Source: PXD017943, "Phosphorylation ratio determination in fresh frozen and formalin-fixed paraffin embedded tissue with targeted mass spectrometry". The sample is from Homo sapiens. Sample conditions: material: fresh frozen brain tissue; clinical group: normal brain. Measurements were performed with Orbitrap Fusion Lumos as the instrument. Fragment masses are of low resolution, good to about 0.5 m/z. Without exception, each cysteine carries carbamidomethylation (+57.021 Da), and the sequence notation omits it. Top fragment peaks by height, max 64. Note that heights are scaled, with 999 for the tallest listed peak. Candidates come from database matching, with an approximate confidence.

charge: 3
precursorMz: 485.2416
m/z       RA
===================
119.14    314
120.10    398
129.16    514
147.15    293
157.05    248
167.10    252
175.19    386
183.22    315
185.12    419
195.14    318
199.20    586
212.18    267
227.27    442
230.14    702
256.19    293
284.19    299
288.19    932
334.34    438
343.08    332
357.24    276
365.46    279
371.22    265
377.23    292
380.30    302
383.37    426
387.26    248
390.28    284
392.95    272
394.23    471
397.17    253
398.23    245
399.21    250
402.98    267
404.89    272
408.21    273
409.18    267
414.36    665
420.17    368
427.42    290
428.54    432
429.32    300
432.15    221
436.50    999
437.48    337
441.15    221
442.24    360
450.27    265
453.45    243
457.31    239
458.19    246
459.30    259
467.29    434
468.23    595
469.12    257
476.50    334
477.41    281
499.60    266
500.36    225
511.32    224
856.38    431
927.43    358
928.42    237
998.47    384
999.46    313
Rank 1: TQILAASY(ph)ELHK
Probability: 0.98
Close rivals: none
Modifications: phosphorylation on Y8; Monoisotopic mass: 1452.7014 Da; Precursor error: +1.1 ppm; Bonds covered: 8 of 11; Protein's organism: Homo sapiens; Measured neutral mass: 1452.703 Da; Stretches of unproven order: T1-Q2, S7-E9
Assigned peaks: 147.15 [y1], 284.19 [y2], 397.17 [y3], 199.20 [y3^2], 856.38 [y6], 428.54 [y6^2], 927.43 [y7], 998.47 [y8], 499.60 [y8^2], 371.22 [y9^3], 230.14 [b2], 129.16 [y1-18], 212.18 [b2-18], 334.34 [b7-18^2], 343.08 [b7^2 or b3]